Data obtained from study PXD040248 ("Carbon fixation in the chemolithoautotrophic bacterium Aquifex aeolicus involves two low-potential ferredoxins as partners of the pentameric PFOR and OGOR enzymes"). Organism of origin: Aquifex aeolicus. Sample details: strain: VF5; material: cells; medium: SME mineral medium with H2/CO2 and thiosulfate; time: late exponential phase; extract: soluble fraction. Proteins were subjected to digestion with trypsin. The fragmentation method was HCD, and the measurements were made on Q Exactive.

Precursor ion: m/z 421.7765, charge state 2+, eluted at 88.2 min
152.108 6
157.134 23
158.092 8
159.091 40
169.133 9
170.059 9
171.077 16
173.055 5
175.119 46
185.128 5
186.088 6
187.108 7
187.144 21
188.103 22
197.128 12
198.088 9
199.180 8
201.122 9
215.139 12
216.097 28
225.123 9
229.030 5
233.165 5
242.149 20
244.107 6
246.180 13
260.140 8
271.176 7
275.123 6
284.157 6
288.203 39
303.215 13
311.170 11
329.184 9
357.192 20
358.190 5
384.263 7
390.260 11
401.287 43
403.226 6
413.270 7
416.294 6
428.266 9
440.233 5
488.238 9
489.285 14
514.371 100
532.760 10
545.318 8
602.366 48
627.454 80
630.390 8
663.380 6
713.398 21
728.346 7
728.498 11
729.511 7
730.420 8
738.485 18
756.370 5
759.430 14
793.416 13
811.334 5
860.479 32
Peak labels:
175.119 y(1) +R
288.203 y(2) +L
401.287 y(3) +L
514.371 y(4) +L
627.454 y(5) +L
728.498 y(6) +T
216.097 b(2) +NT
329.184 b(3) +L
158.092 y(1)-17
271.176 y(2)-17
384.263 y(3)-17
198.088 b(2)-18
311.170 b(3)-18
188.103 a(2)
Leading candidate: NTLLLLR - 0.99
Mods: none | Monoisotopic mass: 841.5385 Da | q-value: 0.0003 | Protein match: UDP-N-acetylglucosamine 1-carboxyvinyltransferase (murA, O67315) | Organism: Aquifex aeolicus
Probable co-eluting peptide: LTWTEDVLKR/3 at m/z 420.90, with b(2) 215.139, y(2) 303.215, y(3) 416.294, y(5) 630.390, y(6) 759.430, y(7) 860.479